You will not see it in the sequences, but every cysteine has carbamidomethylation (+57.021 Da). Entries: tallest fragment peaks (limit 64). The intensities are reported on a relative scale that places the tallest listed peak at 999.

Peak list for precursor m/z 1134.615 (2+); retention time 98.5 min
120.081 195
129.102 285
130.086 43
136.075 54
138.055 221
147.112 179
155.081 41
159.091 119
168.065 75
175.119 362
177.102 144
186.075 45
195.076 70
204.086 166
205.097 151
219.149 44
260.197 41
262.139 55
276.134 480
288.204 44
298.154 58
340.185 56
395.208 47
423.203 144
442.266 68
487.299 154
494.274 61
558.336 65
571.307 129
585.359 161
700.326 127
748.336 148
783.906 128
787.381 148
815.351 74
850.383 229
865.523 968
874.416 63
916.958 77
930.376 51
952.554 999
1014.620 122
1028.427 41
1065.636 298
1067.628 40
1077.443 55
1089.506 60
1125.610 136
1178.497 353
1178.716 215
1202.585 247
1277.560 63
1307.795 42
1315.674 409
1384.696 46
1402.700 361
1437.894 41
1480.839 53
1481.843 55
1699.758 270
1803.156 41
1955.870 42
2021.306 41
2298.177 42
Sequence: KALEESESSQLISPPLAQAIR via the M+1 peak
Assignment confidence: 90%
Mods: none | Formula: C98H167N27O34 | Theoretical neutral mass: 2266.2169 Da | Share of listed intensity explained: 50% | Bonds covered: 12 of 20 | Protein match: Lamina-associated polypeptide 2, isoform alpha (TMPO, P42166) | Protein's organism: Homo sapiens | Neutral mass: 2267.215 Da (M+1 peak) | Order taken from the database: K1-E4, S6-E7, S9-Q10, P14-L16, Q18-A19
Annotated peaks:
120.081 195 ?
129.102 285 ?
130.086 43 ?
136.075 54 ?
138.055 221 ?
147.112 179 ?
155.081 41 ?
159.091 119 ?
168.065 75 ?
175.119 362 y_1
177.102 144 ?
186.075 45 ?
195.076 70 ?
204.086 166 ?
205.097 151 ?
219.149 44 ?
260.197 41 ?
262.139 55 ?
276.134 480 ?
288.204 44 y_2
298.154 58 ?
340.185 56 ?
395.208 47 ?
423.203 144 ?
442.266 68 b_4
487.299 154 y_4
494.274 61 ?
558.336 65 y_5
571.307 129 b_5
585.359 161 ?
700.326 127 ?
748.336 148 ?
783.906 128 ?
787.381 148 b_7
815.351 74 ?
850.383 229 ?
865.523 968 y_8
874.416 63 b_8
916.958 77 ?
930.376 51 ?
952.554 999 y_9
1014.620 122 ?
1028.427 41 ?
1065.636 298 y_10
1067.628 40 ?
1077.443 55 ?
1089.506 60 b_10
1125.610 136 precursor-NH3²⁺
1178.497 353 ?
1178.716 215 y_11
1202.585 247 b_11
1277.560 63 ?
1307.795 42 ?
1315.674 409 b_12
1384.696 46 b_13-H2O
1402.700 361 b_13
1437.894 41 ?
1480.839 53 y_14
1481.843 55 y_14+i
1699.758 270 ?
1803.156 41 ?
1955.870 42 ?
2021.306 41 ?
2298.177 42 ?

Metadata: The sample was sourced from Homo sapiens. Conditions of this sample: method: strong cation exchange fractionation; extract: strong cation exchange peptide fraction; fraction: SCX fraction 5. Digestion was done with trypsin. These are HCD spectra.